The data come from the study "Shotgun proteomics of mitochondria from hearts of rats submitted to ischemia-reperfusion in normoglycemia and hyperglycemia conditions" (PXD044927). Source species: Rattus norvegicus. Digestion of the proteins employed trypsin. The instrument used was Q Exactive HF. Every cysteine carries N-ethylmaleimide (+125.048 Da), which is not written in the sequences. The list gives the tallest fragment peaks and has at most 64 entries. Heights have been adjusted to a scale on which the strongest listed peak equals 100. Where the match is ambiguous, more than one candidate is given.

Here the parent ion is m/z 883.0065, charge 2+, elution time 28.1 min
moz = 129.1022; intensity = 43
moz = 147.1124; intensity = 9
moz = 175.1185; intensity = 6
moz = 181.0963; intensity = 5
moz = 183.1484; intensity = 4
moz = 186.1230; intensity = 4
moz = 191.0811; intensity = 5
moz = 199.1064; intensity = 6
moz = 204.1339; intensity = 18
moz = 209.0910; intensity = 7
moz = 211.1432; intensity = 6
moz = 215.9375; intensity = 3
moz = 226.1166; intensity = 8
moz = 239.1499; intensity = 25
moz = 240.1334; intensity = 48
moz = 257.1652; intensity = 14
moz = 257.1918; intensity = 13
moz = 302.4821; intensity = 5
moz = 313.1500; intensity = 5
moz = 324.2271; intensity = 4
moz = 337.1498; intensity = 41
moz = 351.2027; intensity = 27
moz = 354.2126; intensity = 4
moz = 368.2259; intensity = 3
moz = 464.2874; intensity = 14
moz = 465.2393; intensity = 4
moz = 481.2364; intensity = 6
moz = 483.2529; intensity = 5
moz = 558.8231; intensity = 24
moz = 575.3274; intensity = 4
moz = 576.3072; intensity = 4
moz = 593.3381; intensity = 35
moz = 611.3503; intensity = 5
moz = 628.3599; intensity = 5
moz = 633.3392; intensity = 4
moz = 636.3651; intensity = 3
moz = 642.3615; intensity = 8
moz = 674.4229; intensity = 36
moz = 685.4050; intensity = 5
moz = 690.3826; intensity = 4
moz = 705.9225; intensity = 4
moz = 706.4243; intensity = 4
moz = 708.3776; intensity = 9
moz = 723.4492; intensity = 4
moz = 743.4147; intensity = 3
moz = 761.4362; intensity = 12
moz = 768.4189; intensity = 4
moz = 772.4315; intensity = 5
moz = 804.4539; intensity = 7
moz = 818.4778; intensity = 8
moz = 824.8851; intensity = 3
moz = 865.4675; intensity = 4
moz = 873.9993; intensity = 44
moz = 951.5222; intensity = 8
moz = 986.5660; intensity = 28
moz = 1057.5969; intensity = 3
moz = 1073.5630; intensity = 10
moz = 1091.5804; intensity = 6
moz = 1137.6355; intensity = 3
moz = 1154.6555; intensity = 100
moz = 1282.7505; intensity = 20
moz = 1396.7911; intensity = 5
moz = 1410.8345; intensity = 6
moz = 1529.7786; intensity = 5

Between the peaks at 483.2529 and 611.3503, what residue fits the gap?
A gap of 128.0974 fits lysine (K), residue mass 128.0950.

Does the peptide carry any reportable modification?
No, nothing to report.

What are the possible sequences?
EPQKKPAPSQPLLFGK
Chance of being right: 99%

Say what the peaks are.
- y1-18, 129.1022
- y1, 147.1124
- int(PL-28), 183.1484
- y2-18, 186.1230
- a2, 199.1064
- y2, 204.1339
- b2-18, 209.0910
- int(PL), 211.1432
- int(PQ), 226.1166
- int(PSQ), 313.1500
- int(PLL), 324.2271
- b3-18, 337.1498
- y3, 351.2027
- int(PQK), 354.2126
- y4, 464.2874
- b4-18, 465.2393
- int(PAPSQ), 481.2364
- b4, 483.2529
- b5-18, 593.3381
- b5, 611.3503
- b12-18^2, 642.3615
- y6, 674.4229
- y13^2, 705.9225
- y13^2 M+1, 706.4243
- b7-18, 761.4362
- b14-18^2, 772.4315
- y15^2, 818.4778
- precursor-18^2, 873.9993
- y9, 986.5660
- y10, 1057.5969
- b10-18, 1073.5630
- b10, 1091.5804
- y11-17, 1137.6355
- y11, 1154.6555
- y12, 1282.7505
- b13-18, 1396.7911
- y13, 1410.8345